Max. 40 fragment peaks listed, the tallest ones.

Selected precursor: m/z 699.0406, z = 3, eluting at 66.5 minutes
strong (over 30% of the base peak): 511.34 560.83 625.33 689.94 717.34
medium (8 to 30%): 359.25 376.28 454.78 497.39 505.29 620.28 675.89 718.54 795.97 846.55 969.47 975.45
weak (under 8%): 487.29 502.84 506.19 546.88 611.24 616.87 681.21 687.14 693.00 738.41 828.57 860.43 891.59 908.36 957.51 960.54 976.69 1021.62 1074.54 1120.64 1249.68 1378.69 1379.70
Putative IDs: {"[TMT6plex]-RGTSYNLVEEPDEK[TMT6plex]": "near certain"}
PTMs: a TMT 6/10/11-plex tag on the N-terminus and a TMT 6/10/11-plex tag on K14
Monoisotopic mass: 2094.0999 Da
Share of listed intensity explained: 87%
Bonds covered: 8 of 13
Residues whose order the peaks leave open: R1-N6
Fragment matches: 376.28 [y1+] | 505.29 [y2+] | 620.28 [y3+] | 717.34 [y4+] | 975.45 [y6+] | 1074.54 [y7+] | 908.36 [b6+] | 454.78 [b6++] | 1021.62 [b7+] | 511.34 [b7++] | 1120.64 [b8+] | 560.83 [b8++] | 1249.68 [b9+] | 625.33 [b9++] | 1378.69 [b10+] | 689.94 [b10++] | 738.41 [b11++] | 795.97 [b12++] | 860.43 [b13++] | 487.29 [y2-H2O+] | 957.51 [y6-H2O+] | 359.25 [y1-NH3+ or y4++] | 846.55 [y5+ or y13-H2O++] | 693.00 [precursor-H2O+++] | 506.19 [y2+ isotope] | 718.54 [y4+ isotope] | 1379.70 [b10+ isotope]

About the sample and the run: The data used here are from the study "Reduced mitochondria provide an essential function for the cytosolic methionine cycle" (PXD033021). Sample origin: Paratrimastix pyriformis. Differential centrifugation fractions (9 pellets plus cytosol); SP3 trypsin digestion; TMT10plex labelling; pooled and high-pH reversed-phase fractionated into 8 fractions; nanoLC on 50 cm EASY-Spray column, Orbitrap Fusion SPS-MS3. Conditions of this sample: material: cells; tmt channels: differential centrifugation subcellular fractions (LOPIT). Protein cleavage by trypsin. Mass spectrometer: Orbitrap Fusion. Fragmentation method: CID. Low-resolution MS/MS; allow 0.5 m/z on fragment masses.